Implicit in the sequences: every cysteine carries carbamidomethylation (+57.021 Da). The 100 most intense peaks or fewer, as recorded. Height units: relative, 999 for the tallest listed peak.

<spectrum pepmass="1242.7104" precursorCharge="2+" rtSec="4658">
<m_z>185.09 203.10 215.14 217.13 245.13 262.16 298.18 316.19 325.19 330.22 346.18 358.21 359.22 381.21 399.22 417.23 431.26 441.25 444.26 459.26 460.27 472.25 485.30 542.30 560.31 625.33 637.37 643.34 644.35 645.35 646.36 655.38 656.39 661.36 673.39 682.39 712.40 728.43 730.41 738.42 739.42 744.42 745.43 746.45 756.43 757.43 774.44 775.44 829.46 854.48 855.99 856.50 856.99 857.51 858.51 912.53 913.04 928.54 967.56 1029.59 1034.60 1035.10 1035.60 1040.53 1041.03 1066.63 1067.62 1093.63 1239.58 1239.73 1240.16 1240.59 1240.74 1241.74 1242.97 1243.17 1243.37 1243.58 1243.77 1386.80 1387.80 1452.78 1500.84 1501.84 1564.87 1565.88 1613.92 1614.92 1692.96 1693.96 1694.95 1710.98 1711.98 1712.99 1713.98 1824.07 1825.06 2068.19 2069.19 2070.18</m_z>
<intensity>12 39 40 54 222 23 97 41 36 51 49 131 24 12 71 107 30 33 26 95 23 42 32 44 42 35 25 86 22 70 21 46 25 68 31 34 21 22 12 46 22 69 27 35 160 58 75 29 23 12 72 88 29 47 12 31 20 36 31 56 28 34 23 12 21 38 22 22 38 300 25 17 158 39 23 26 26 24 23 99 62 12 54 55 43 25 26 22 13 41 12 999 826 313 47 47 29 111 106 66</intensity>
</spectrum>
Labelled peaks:
m/z 645.35: y6
m/z 744.42: y7 +V
m/z 928.54: y9 +AI
m/z 1029.59: y10 +T
m/z 1239.73: y12 +PI
m/z 1386.80: y13 +F
m/z 1500.84: y14 +N
m/z 1613.92: y15 +L
m/z 1710.98: y16 +P
m/z 855.99: y16 2+
m/z 1824.07: y17 +I
m/z 912.53: y17 2+
m/z 2068.19: y19 +PF
m/z 1034.60: y19 2+
m/z 203.10: b2 +TT
m/z 316.19: b3 +L
m/z 417.23: b4 +T
m/z 661.36: b6 +PF
m/z 774.44: b7 +I
m/z 1692.96: y16-H2O
m/z 1693.96: y16-NH3
m/z 185.09: b2-H2O
m/z 298.18: b3-H2O
m/z 399.22: b4-H2O
m/z 643.34: b6-H2O
m/z 756.43: b7-H2O
m/z 746.45: a7
m/z 215.14: internal-TL
m/z 217.13: internal-PF-CO
m/z 245.13: internal-PF
m/z 325.19: internal-PLN
m/z 346.18: internal-TPF
m/z 358.21: internal-PFI
m/z 459.26: internal-LTPF
m/z 472.25: internal-PLNF
m/z 682.39: internal-PFIPLN
m/z 359.22: internal-PFI isotope
m/z 644.35: b6-H2O isotope
m/z 646.36: y6 isotope
m/z 745.43: y7 isotope
m/z 757.43: b7-H2O isotope
m/z 775.44: b7 isotope
m/z 856.50: y16 2+ isotope
m/z 856.99: y16 2+ 2nd isotope
m/z 913.04: y17 2+ isotope
m/z 1035.10: y19 2+ isotope
m/z 1035.60: y19 2+ 2nd isotope
m/z 1240.74: y12 isotope
m/z 1241.74: y12 2nd isotope
m/z 1387.80: y13 isotope
m/z 1501.84: y14 isotope
m/z 1614.92: y15 isotope
m/z 1711.98: y16 isotope
m/z 1712.99: y16 2nd isotope
m/z 1713.98: y16 3rd isotope
m/z 1825.06: y17 isotope
m/z 2069.19: y19 isotope
m/z 2070.18: y19 2nd isotope
Call: TTLTPFIPLNFPITAIVGQEAIK
Posterior probability: 99%
Molecular formula: C118H190N26O32
Monoisotopic mass: 2483.4039 Da
Protein's organism: Synechocystis sp.
Measured neutral mass: 2483.406 Da
Residues whose order the peaks leave open: P5-F6, P12-I13, A15-I16, G18-K23

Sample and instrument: The sample was obtained from Synechocystis sp. PCC 6803 substr. GT-I. Recorded for this sample: strain: PCC 6803 substrain GT-I; material: cells; medium: BG-11; setting: turbidostat photobioreactor, artificial day-night light regime, 7% CO2. The protease here was trypsin. Spectra from Q Exactive HF, fragmentation method HCD.